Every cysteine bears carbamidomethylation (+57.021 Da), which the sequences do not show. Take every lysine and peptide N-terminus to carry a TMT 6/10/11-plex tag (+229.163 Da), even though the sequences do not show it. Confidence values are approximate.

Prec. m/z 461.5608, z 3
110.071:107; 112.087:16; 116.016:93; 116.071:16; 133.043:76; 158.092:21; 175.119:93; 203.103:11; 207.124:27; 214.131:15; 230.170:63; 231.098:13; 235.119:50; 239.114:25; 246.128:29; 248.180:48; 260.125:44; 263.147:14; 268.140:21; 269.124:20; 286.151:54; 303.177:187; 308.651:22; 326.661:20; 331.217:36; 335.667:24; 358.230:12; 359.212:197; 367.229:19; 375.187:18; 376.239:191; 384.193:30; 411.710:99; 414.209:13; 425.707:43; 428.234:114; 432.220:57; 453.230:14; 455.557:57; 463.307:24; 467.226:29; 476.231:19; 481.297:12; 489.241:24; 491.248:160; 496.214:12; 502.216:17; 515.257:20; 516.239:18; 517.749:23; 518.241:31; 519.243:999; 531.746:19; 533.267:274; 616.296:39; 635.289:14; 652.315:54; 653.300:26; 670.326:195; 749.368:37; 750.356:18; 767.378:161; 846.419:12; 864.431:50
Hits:
- ECPPHTEQR (confidence 99%)
Modified residues: only the fixed ones; Formula: C54[13C]4H92N17[15N]O19S; Explained intensity: 79%; Bonds covered: 8 of 8; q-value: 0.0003; Source protein: COP9 (Constitutive photomorphogenic) homolog, subunit 7b (Arabidopsis thaliana) (Predicted), isoform CRA_b (Cops7b, A6JWJ3); Protein positions: 297-305; Taxon: Rattus norvegicus; Order taken from the database: none
Peak labels: {"Imm-H": 110.071, "Imm-R-17": 112.087, "Imm-C(cam)": 133.043, "y1-17": 158.092, "y1": 175.119, "int TE-28": 203.103, "int PH-28": 207.124, "cleaved tag": 230.170, "int TE": 231.098, "int PH": 235.119, "int HT": 239.114, "y2-17": 286.151, "y2": 303.177, "y5-18(2+)": 326.661, "a1": 331.217, "y5(2+)": 335.667, "b1": 359.212, "y6-18(2+)": 375.187, "y6(2+)": 384.193, "y3-18": 414.209, "b5(2+)": 425.707, "y3": 432.220, "precursor-18(3+)": 455.557, "b6-18(2+)": 467.226, "b6(2+)": 476.231, "a2": 491.248, "int HTEQ": 496.214, "y4-18": 515.257, "y4-17": 516.239, "b2": 519.243, "b7-18(2+)": 531.746, "y4": 533.267, "b3": 616.296, "y5-18": 652.315, "y5-17": 653.300, "y5": 670.326, "y6-18": 749.368, "y6-17": 750.356, "y6": 767.378, "y7-18": 846.419, "y7": 864.431}

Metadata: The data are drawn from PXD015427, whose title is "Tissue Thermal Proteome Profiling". The sample analysed here came from Rattus norvegicus. Digestion enzyme: trypsin. Instrument: Q Exactive, HCD.